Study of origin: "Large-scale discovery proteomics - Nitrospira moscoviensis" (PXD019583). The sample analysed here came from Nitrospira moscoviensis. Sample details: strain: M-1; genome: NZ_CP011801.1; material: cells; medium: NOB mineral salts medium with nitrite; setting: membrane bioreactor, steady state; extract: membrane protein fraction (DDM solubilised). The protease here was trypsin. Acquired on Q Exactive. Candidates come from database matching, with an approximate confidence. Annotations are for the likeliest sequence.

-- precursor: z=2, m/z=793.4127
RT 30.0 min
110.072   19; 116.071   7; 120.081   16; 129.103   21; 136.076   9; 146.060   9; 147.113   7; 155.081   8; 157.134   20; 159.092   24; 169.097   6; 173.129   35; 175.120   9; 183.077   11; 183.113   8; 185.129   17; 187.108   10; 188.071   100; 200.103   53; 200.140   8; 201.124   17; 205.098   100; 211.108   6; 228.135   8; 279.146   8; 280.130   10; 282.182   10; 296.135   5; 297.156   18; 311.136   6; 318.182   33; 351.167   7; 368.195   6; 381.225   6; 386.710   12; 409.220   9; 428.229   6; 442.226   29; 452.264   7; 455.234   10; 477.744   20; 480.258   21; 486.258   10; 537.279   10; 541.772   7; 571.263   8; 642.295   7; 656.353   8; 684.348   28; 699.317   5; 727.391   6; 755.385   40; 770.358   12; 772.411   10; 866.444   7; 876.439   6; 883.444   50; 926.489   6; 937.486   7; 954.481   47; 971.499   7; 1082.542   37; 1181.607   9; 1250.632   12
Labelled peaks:
205.098 y1 +W
318.182 y2 +L
185.129 b2 +LA
409.220 b4 +SH
480.258 b5 +A
537.279 b6 +G
684.348 b7 +F
755.385 b8 +A
883.444 b9 +Q
442.226 b9++
954.481 b10 +A
477.744 b10++
1082.542 b11 +Q
541.772 b11++
1181.607 b12 +V
1250.632 b13-H2O
157.134 a2
381.225 a4
452.264 a5
656.353 a7
727.391 a8
926.489 a10
169.097 internal VS-H2O
173.129 internal SL-CO
183.113 internal SL-H2O
187.108 internal VS
200.103 internal AQ
200.140 internal QV-CO
201.124 internal SL
228.135 internal QV
296.135 internal ASH
110.072 imm. H
120.081 imm. F
159.092 imm. W
Peptide: LASHAGFAQAQVSLW
Conf.: almost certain
Lower-ranked matches: nothing close
Modifications: none | Formula: C73H108N20O20 | Theoretical neutral mass: 1584.8049 Da | Precursor mass error: +3.8 ppm | Observed mass: 1584.811 Da